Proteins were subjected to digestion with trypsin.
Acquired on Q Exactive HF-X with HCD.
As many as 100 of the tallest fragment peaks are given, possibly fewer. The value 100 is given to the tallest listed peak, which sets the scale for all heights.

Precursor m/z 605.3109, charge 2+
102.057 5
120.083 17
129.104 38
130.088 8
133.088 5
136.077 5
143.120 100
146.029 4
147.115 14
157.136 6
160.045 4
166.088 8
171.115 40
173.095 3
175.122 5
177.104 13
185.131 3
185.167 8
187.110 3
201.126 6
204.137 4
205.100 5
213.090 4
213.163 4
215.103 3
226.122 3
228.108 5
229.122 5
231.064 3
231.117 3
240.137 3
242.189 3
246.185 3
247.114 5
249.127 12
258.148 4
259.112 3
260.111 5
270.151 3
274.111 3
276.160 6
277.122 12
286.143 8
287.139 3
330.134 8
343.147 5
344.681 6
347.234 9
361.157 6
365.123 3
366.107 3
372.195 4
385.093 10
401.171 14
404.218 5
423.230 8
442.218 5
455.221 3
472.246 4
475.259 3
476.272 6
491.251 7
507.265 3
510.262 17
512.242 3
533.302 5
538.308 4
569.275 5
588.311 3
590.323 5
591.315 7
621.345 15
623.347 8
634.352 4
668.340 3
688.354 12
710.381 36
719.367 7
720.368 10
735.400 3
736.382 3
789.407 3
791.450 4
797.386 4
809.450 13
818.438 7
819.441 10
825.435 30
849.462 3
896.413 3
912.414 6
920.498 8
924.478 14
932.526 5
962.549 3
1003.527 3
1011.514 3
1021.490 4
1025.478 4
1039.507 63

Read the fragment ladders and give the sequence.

From precursor m/z 605.3109 and charge 2+, the neutral mass comes to 1208.607 Da.

The y ions, taken from the C-terminus, build up from water plus a proton (19.018):
y1 147.115: +128.097 = K
y2 276.160: +129.045 = E
y3 423.230: +147.070 = F
y4 510.262: +87.032 = S
y5 623.347: +113.085 = L/I
y6 710.381: +87.034 = S
y7 809.450: +99.069 = V
y8 924.478: +115.028 = D
y9 1039.507: +115.029 = D
Taking the last y ion from MH+ leaves 170.11 = a gap consistent with A + V, or G + L/I

The b-ion series, read from the N-terminus, with a start of 1.007 (one proton):
b2 171.115: +170.108 = a gap consistent with A + V, or G + L/I
b3 286.143: +115.028 = D
b4 401.171: +115.028 = D

Putting the steps together: [170.108]DDVSLSFEK. This is not a full sequence. Any L could be I.

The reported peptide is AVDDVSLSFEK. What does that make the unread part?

- AV: calculated 170.106, observed 170.108
Its calculated mass is 1208.592 Da, and the precursor gives 1208.607.

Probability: 99%
Peak annotations:
- 147.115: y1
- 276.160: y2
- 423.230: y3
- 510.262: y4
- 623.347: y5
- 710.381: y6
- 809.450: y7
- 924.478: y8
- 1039.507: y9
- 171.115: b2
- 286.143: b3
- 401.171: b4
- 129.104: y1-H2O
- 130.088: y1-NH3
- 1021.490: y9-H2O
- 143.120: a2
- 258.148: a3
- 187.110: internal VS
- 201.126: internal SL
- 215.103: internal VD
- 231.064: internal DD
- 249.127: internal FE-CO
- 259.112: internal FE-H2O
- 277.122: internal FE
- 330.134: internal VDD
- 102.057: immonium E
- 120.083: immonium F
Probable co-eluting peptide: RPGEEVENLTPDIMGR/3 at m/z 604.98, with y1 175.122, y4 476.272, b5 569.275, b6 668.340, y6 688.354, y7 789.407, b7 797.386